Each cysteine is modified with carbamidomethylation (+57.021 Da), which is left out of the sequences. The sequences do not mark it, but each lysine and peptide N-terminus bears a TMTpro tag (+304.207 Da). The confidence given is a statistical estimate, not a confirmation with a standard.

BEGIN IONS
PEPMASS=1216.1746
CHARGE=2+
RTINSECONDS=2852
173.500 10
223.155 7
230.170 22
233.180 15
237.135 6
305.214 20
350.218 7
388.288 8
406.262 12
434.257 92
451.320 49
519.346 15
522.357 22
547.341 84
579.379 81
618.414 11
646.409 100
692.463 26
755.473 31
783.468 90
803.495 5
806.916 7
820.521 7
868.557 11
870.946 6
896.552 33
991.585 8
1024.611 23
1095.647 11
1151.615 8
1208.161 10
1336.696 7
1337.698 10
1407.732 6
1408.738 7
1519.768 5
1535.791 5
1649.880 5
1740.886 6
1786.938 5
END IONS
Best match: EIVHIQAGQCGNQIGAK 50% / EIVHLQAGQCGNQIGAK 50%
Marked peaks for the leading candidate: 237.135 int VH; 305.214 intact tag; 350.218 int IVH; 406.262 a1; 434.257 b1; 451.320 y1; 519.346 a2; 522.357 y2; 547.341 b2; 579.379 y3; 618.414 a3; 646.409 b3; 692.463 y4; 755.473 a4; 783.468 b4; 803.495 y5-NH3; 820.521 y5; 868.557 a5; 896.552 b5; 991.585 y7; 1024.611 b6; 1095.647 b7; 1151.615 y8; 1336.696 y10; 1337.698 y10+i; 1407.732 y11; 1408.738 y11+i; 1535.791 y12

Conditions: The material is from Rattus norvegicus. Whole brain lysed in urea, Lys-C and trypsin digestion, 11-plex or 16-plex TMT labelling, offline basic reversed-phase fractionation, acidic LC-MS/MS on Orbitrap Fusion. Recorded for this sample: material: whole brain. The peptides come from proteins digested with trypsin. Acquisition details: instrument Orbitrap Fusion, fragmentation HCD.